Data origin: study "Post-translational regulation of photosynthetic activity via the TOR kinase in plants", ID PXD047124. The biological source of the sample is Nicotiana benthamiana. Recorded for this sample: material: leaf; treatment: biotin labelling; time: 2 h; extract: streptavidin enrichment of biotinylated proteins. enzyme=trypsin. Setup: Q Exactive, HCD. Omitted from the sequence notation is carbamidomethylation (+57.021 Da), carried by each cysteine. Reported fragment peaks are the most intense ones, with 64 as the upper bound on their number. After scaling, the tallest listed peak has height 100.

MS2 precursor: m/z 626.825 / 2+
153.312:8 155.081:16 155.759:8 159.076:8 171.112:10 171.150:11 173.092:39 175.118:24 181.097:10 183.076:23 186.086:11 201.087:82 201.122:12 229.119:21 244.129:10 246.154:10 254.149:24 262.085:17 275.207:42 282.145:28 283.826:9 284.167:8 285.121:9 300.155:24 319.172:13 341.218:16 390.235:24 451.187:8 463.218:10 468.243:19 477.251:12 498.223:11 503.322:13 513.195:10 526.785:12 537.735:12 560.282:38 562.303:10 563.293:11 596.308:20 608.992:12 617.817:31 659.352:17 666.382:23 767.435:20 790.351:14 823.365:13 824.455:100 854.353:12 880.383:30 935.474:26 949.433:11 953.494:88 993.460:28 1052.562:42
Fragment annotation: 159.076: int GT; 171.112: int AV; 173.092: a2; 183.076: b2-H2O; 201.087: b2; 201.122: int VE-CO; 229.119: int VE; 244.129: int DK; 275.207: y2; 282.145: b3-H2O; 300.155: b3; 390.235: y3; 468.243: y8-H2O 2+; 477.251: y8 2+; 503.322: y4; 526.785: y9 2+; 562.303: y10 2+; 617.817: precursor-H2O 2+; 666.382: y5; 767.435: y6; 824.455: y7; 953.494: y8; 1052.562: y9
What it could be:
1) EAVEGTYIDKK, 99%
Formula: C55H89N13O20; Share of listed intensity explained: 59%; Cleavages seen: 9 of 10; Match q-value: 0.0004